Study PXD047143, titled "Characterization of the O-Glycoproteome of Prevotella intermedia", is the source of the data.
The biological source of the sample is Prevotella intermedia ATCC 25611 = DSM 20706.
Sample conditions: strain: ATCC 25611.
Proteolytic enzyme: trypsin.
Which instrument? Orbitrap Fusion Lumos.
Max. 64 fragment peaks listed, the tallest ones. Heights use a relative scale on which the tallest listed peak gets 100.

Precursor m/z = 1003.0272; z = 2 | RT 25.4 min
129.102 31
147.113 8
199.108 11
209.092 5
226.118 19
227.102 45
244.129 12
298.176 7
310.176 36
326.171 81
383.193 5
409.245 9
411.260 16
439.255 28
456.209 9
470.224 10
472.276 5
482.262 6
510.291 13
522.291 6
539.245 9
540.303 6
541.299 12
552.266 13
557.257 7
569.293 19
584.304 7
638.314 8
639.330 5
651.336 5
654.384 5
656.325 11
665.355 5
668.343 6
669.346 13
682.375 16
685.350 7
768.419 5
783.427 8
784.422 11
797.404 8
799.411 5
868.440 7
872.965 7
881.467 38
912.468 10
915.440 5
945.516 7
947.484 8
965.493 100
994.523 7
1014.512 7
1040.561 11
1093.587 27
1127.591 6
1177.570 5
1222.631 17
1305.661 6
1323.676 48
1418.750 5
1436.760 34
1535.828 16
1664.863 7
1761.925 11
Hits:
  DKPEVITEKPAGTETVYK	0.99
Elemental formula: C89H145N21O31; Precursor neutral mass: 2004.040 Da; Specificity: one end was not made by the enzyme
Fragment matches: {"y9": 965.49, "internal PEV": 326.17, "y12": 1323.68, "b2-NH3": 227.10, "y16++": 881.47, "y2": 310.18, "y13": 1436.76, "y1-H2O": 129.10, "internal PEVI": 439.26, "y10": 1093.59, "b2-H2O": 226.12, "b5": 569.29, "y11": 1222.63, "b6": 682.38, "y14": 1535.83, "b5-NH3": 552.27, "y4": 510.29, "internal PEVITE": 669.35, "a5": 541.30, "b2": 244.13, "b9": 1040.56, "y16": 1761.93, "b8": 912.47, "b4": 470.22, "y3": 409.25, "internal PAGTE": 456.21, "y9-H2O": 947.48, "b7": 783.43, "y7": 797.40, "y1": 147.11, "internal PAGTET": 557.26, "precursor-NH3++": 994.52, "y17++": 945.52, "y15": 1664.86, "y8": 868.44, "y12-H2O": 1305.66, "internal PEVIT": 540.30, "y14++": 768.42, "y5": 639.33, "a6": 654.38, "internal ITEK": 472.28, "y13-H2O": 1418.75, "b6-NH3": 665.36}